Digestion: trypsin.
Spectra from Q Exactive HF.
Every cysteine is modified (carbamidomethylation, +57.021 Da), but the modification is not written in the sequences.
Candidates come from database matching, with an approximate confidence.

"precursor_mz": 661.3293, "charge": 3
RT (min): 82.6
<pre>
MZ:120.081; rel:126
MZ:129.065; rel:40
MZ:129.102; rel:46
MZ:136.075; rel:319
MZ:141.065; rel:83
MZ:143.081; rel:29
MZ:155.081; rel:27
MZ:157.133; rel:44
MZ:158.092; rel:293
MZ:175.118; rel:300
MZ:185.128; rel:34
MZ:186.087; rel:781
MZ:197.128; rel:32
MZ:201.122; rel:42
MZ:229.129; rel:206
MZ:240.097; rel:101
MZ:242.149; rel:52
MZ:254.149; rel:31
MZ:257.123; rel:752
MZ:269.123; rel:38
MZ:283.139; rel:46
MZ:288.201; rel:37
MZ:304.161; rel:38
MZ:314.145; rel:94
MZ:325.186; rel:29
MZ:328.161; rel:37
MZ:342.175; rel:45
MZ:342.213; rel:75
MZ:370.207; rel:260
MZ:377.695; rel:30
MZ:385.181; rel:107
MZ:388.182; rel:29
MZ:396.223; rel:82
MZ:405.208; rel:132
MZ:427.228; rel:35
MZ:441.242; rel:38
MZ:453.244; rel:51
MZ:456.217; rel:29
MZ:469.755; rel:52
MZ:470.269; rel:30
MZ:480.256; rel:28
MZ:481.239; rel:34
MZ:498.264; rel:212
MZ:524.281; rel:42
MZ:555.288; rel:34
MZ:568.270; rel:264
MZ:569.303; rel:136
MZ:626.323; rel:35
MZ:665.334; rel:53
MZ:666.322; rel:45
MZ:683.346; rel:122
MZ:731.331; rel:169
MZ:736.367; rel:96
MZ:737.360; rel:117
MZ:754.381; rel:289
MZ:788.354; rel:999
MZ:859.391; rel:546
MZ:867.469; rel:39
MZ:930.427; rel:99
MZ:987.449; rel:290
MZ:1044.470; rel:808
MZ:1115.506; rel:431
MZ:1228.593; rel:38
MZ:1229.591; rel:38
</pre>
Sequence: NAAIGAAGGALAGGAAGYYTER
Conf.: confident
Alternative assignments: none found
Mods: none; Chemical formula: C85H132N26O29; Precursor mass error: +0.4 ppm; Bonds covered: 20 of 21
Labelled peaks: 175.118 -> y1+, 304.161 -> y2+, 405.208 -> y3+, 568.270 -> y4+, 731.331 -> y5+, 788.354 -> y6+, 859.391 -> y7+, 930.427 -> y8+, 987.449 -> y9+, 1044.470 -> y10+, 1115.506 -> y11+, 1228.593 -> y12+, 186.087 -> b2+, 257.123 -> b3+, 370.207 -> b4+, 427.228 -> b5+, 498.264 -> b6+, 569.303 -> b7+, 626.323 -> b8+, 683.346 -> b9+, 754.381 -> b10+, 867.469 -> b11+, 388.182 -> y3-NH3+, 240.097 -> b3-NH3+, 480.256 -> b6-H2O+, 481.239 -> b6-NH3+, 665.334 -> b9-H2O+, 666.322 -> b9-NH3+, 736.367 -> b10-H2O+, 737.360 -> b10-NH3+, 158.092 -> a2+, 229.129 -> a3+, 342.213 -> a4+, 470.269 -> a6+, 129.065 -> int. GA, 143.081 -> int. AA, 157.133 -> int. AI-CO, 185.128 -> int. AI, 242.149 -> int. AIG, 136.075 -> imm(Y), 1229.591 -> y12+ M+1